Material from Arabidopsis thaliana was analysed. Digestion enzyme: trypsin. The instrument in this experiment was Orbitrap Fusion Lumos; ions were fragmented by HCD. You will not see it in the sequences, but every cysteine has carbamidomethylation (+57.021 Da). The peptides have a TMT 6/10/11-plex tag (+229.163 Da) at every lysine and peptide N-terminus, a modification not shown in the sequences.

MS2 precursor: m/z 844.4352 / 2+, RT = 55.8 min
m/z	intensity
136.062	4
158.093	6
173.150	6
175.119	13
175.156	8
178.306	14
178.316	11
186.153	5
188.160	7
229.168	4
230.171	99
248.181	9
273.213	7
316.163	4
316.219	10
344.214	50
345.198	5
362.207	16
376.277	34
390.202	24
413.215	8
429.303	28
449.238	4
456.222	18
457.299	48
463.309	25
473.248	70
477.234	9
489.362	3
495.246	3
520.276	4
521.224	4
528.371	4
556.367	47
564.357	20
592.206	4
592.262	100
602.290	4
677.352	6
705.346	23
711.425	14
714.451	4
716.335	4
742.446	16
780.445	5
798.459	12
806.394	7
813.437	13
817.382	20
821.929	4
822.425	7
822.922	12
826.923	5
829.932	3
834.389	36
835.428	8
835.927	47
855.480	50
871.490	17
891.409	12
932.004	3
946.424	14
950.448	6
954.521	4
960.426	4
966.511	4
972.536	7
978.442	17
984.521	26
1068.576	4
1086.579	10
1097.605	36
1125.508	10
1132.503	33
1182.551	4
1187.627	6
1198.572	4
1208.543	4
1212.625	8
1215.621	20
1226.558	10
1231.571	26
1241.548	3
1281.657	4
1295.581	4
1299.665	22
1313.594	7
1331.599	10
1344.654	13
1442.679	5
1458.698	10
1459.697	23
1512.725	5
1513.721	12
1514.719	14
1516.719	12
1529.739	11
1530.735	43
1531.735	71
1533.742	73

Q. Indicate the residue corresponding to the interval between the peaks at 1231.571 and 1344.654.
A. The two peaks differ by 113.083; this matches leucine or isoleucine (L/I), residue mass 113.084.

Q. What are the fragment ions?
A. 158.093 = y1-NH3; 175.119 = y1; 230.171 = whole tag; 316.219 = a1; 344.214 = b1; 429.303 = a2; 456.222 = y5-NH3; 457.299 = b2; 473.248 = y5; 528.371 = a3; 556.367 = b3; 602.290 = y6; 714.451 = a4; 716.335 = y7; 742.446 = b4; 817.382 = y8; 835.428 = precursor-H2O++; 835.927 = precursor-NH3++; 871.490 = b5; 946.424 = y9; 954.521 = b6-H2O; 972.536 = b6; 1068.576 = b7-H2O; 1086.579 = b7; 1132.503 = y10; 1187.627 = a8; 1215.621 = b8; 1231.571 = y11; 1344.654 = y12

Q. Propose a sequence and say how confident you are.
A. NIVWETNEPGSGR
How sure: secure
Could also be: none
Another precursor seems to contribute: CSDIEGSFTSK/2 at m/z 844.94, with 376.277 = y1; 463.309 = y2; 477.234 = b2; 564.357 = y3; 592.262 = b3; 705.346 = b4; 711.425 = y4; 798.459 = y5; 834.389 = b5; 855.480 = y6; 891.409 = b6; 978.442 = b7; 984.521 = y7; 1097.605 = y8; 1125.508 = b8; 1226.558 = b9; 1299.665 = y10; 1313.594 = b10